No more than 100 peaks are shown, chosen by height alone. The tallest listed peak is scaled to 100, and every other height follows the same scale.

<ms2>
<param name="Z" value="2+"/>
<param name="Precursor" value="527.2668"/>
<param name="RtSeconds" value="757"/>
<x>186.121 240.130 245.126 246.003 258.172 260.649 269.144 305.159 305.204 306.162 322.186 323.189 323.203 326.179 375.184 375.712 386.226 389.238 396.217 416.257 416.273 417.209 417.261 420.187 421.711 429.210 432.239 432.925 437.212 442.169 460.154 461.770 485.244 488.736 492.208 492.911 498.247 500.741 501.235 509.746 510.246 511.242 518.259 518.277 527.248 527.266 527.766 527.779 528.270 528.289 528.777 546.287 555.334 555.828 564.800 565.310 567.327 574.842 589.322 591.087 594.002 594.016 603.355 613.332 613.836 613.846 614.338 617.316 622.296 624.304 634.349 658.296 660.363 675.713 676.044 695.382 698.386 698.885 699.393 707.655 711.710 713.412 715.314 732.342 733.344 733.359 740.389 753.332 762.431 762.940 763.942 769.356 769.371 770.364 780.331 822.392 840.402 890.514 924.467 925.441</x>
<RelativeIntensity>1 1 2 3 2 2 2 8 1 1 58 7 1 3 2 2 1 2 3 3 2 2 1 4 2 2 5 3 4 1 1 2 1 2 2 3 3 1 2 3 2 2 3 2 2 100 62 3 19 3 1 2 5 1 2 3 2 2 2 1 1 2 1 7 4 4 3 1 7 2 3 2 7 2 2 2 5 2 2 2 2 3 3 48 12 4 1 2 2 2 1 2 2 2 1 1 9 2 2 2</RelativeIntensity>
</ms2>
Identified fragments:
322.186	y2 +FR
437.212	y3 +D
622.296	y5 +NA
769.356	y6 +F
840.402	y7 +A
432.239	b4
546.287	b5 +N
617.316	b6 +A
732.342	b7 +D
305.159	y2-NH3
420.187	y3-NH3
822.392	y7-H2O
715.314	b7-NH3
589.322	a6
518.259	parent-H2O++
527.266	parent++
306.162	y2-NH3 iso1
323.189	y2 iso1
527.766	parent++ iso1
528.270	parent++ iso2
733.344	b7 iso1
Candidates, best first:
1. GRAFNADFR	confident
PTMs: none
Monoisotopic mass: 1052.5152 Da
Intensity explained: 67%
Backbone bonds with an ion: 6 of 8
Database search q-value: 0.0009

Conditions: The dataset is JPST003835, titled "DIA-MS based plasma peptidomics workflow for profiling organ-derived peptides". The sample derives from Mus musculus. The study builds a DIA-MS peptidomics workflow for mouse plasma, using organ-derived peptides to make empirical spectral libraries. Peptide extracts from plasma and eleven organs were acquired by DDA and DIA, used to build libraries, and then applied to plasma DIA data. The experiment did not involve protease digestion of the sample. Acquisition instrument: timsTOF HT.